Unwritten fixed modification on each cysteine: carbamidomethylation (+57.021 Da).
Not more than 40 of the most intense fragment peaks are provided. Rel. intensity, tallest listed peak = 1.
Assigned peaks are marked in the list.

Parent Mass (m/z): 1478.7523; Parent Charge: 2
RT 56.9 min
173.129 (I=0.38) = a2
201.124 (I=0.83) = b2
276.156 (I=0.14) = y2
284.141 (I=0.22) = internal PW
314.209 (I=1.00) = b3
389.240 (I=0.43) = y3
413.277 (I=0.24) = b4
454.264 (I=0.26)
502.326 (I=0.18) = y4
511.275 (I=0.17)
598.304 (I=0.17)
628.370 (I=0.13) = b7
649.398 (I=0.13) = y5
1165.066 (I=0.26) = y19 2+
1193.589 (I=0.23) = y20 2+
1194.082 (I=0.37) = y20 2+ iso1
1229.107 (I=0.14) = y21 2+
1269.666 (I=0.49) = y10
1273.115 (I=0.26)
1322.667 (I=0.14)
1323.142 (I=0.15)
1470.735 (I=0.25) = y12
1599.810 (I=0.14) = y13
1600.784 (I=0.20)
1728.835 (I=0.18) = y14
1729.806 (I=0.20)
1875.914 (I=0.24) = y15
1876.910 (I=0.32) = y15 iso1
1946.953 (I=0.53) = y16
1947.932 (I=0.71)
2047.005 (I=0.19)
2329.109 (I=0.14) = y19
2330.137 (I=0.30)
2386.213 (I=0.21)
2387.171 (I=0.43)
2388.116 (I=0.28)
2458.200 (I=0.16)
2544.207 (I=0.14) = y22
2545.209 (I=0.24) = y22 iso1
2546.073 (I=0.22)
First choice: SIIVSAGPWVAFEQ(+0.98)SNFRGEMFILEK
Assignment confidence: 55%
Lower-ranked matches: SIIVSAGPWVAFEQSN(+0.98)FRGEMFILEK (prob. 45%)
Protein match: Beta-crystallin B1 (CRYBB1, P53674) | Position in protein: 93-118 | Neutral mass: 2955.490 Da

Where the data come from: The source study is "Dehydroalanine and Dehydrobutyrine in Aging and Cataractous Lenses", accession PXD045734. The sample under study is from Homo sapiens. Recorded for this sample: material: lens fiber cells; extract: urea-insoluble fraction; lens region: inner nucleus. The protease here was trypsin. Acquisition: HCD on Q Exactive.